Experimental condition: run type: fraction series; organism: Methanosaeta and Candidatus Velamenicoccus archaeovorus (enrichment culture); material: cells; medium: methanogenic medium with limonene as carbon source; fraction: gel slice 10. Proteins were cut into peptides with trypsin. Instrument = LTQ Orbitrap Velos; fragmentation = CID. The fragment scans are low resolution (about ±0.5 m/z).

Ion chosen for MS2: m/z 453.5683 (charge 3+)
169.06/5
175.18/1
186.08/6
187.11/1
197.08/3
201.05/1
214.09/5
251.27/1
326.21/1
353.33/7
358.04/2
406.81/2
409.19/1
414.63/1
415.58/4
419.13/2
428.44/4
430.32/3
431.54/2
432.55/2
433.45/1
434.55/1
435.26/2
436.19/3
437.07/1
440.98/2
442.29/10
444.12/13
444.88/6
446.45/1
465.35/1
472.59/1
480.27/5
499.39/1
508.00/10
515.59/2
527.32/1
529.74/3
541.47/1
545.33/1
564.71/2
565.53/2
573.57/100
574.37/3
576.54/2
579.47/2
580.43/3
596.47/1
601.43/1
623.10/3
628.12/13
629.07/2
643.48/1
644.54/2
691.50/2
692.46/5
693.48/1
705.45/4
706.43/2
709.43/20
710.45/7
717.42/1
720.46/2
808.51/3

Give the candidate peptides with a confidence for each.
{"NVMANHLAM[+15.9949]ITK": "98%"}

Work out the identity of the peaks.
{"573.57": "y10++", "508.00": "y9++ or y4", "186.08": "a2", "692.46": "y6", "214.09": "b2", "693.48": "y6 isotope"}